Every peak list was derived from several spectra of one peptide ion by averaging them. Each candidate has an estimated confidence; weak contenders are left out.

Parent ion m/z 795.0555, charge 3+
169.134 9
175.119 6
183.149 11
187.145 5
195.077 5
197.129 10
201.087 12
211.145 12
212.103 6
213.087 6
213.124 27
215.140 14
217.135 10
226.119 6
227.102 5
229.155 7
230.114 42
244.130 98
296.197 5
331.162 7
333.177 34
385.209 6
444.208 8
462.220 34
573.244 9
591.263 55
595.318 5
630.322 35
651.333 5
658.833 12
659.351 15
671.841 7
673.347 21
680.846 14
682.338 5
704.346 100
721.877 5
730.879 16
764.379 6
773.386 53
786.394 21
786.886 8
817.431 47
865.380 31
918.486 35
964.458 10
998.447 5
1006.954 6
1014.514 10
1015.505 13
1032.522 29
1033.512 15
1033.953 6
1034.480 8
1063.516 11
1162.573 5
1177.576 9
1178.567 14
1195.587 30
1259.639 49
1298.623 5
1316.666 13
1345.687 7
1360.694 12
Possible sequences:
* CTQAALALAELCYNTLLEEGEK | 90%
Modified residues: none
Formula: C102H167N25O36S2
Calculated mass: 2382.1447 Da
Bond coverage: 8 of 21
Residues whose order the peaks leave open: C1-C12, G20-K22
Fragment annotation: 333.177 is y3 | 385.209 is int ALAE | 444.208 is y4-18 | 462.220 is y4 | 591.263 is y5 | 704.346 is y6 | 817.431 is y7 | 918.486 is y8 | 1014.514 is y9-18 | 1032.522 is y9 | 1033.512 is y9 M+1 | 1177.576 is y10-18 | 1178.567 is y10-17 | 1195.587 is y10

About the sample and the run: Species sampled: Escherichia coli. Fragmentation mode: HCD.